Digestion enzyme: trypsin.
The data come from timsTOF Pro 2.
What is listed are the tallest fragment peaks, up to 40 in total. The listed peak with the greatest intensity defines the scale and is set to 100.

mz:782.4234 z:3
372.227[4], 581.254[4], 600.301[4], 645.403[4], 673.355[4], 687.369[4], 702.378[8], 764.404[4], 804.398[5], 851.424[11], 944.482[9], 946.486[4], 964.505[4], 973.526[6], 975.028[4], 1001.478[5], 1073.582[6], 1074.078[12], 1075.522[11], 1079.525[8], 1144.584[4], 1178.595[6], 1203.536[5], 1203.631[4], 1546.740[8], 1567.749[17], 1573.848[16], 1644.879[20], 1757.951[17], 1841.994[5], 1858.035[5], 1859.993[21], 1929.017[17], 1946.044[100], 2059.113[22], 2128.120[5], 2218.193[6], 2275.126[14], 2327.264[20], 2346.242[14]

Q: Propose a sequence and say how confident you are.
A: AGASISTLAGLSLKEGEDQKEIK (99%)

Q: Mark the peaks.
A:
* 645.403 = y5+
* 702.378 = y12++
* 946.486 = y8+
* 964.505 = y18-H2O++
* 973.526 = y18++
* 1073.582 = y20++
* 1074.078 = y20++ iso1
* 1075.522 = y9+
* 1203.631 = y10+
* 1573.848 = y14+
* 1644.879 = y15+
* 1757.951 = y16+
* 1841.994 = y17-NH3+
* 1929.017 = y18-NH3+
* 1946.044 = y18+
* 2059.113 = y19+
* 2128.120 = y20-H2O+

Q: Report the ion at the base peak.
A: The ion observed at m/z 1946.044 is y18+. It represents the last 18 residues (STLAGLSLKEGEDQKEIK), charge 1+.

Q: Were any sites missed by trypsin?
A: 2; cleavage was missed after K14 and K20.

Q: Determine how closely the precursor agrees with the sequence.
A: Theory gives m/z 782.4235; the error is then -0.1 ppm.

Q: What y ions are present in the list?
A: y5, y8, y9, y10, y12, y14, y15, y16, y18, y19 and y20.